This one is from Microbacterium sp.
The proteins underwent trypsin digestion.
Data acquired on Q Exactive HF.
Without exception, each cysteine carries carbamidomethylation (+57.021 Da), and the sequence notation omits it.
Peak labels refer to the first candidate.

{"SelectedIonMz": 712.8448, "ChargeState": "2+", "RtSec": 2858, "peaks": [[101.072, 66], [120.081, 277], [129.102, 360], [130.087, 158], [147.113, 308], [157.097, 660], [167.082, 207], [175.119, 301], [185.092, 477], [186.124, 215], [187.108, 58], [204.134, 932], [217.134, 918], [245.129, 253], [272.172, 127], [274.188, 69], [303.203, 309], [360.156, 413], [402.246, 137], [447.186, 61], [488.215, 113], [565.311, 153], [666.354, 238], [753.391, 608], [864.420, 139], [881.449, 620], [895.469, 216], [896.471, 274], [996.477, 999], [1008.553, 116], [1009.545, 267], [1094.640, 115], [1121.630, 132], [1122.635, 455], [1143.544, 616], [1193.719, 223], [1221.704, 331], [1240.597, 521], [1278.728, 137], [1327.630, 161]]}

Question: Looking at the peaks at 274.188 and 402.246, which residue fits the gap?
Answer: Subtraction gives 128.058, which matches the residue mass of glutamine (Q) (128.059).

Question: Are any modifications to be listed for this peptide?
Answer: No reportable modification.

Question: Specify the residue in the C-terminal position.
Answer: Arginine, i.e. R.

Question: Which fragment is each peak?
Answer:
y8: 996.477
internal-PF-CO: 217.134
a2: 157.097
y7: 881.449
y9: 1143.544
y6: 753.391
y10: 1240.597
b2: 185.092
internal-PFD: 360.156
y1: 175.119
imm F: 120.081
internal-PF: 245.129
y5: 666.354
b2-H2O: 167.082
y11: 1327.630
y4: 565.311
y7-NH3: 864.420
y3: 402.246
internal-PFDQ: 488.215
y2: 274.188
imm Q: 101.072
internal-SPFD: 447.186

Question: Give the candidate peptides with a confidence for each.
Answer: PSPFDQSTYQVR (secure)
Looks chimeric with: IGAEVRPGDILVGK, charge 2, m/z 712.42; its peaks: y1 147.113, y2 204.134, y3 303.203, b9 895.469, b10 1008.553, b11 1121.630